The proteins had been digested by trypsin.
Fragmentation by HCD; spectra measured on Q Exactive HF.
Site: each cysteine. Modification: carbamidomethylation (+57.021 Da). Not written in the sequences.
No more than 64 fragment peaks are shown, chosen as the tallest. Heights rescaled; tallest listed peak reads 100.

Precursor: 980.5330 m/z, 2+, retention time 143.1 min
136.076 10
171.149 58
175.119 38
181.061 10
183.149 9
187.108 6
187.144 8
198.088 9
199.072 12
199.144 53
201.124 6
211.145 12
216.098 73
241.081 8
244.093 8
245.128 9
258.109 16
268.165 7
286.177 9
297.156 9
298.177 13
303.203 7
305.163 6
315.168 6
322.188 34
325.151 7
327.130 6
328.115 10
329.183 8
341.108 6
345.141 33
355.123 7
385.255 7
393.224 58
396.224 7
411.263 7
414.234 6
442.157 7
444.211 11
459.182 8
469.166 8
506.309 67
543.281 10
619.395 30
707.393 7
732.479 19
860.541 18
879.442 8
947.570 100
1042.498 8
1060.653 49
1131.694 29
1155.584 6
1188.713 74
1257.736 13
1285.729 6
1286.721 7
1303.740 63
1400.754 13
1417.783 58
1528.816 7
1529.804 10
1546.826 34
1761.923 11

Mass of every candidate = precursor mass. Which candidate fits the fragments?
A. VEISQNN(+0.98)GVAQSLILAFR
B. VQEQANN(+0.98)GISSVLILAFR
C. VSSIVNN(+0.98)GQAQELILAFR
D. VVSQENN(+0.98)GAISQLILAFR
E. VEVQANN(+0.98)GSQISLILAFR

VVSQENN(+0.98)GAISQLILAFR, option D. Matched b and y ions: 7 for A, 7 for B, 7 for C, 19 for D and 7 for E.

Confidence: 0.99
Ions assigned: y1 (175.119) | y2 (322.188) | y3 (393.224) | y4 (506.309) | y5 (619.395) | y6 (732.479) | y7 (860.541) | y8 (947.570) | y9 (1060.653) | y10 (1131.694) | y11 (1188.713) | y12 (1303.740) | y13 (1417.783) | y14 (1546.826) | y16 (1761.923) | b2 (199.144) | b3 (286.177) | b4 (414.234) | b5 (543.281) | y2-NH3 (305.163) | y12-H2O (1285.729) | y12-NH3 (1286.721) | y13-NH3 (1400.754) | y14-H2O (1528.816) | y14-NH3 (1529.804) | b3-H2O (268.165) | b4-H2O (396.224) | a2 (171.149) | int VS (187.108) | int SQ-H2O (198.088) | int IS (201.124) | int SQ (216.098) | int EN (244.093) | int QE (258.109) | int VSQ-H2O (297.156) | int VSQ (315.168) | int SQE-H2O (327.130) | int ISQ (329.183) | int SQE (345.141) | int VSQE (444.211) | int SQEN (459.182)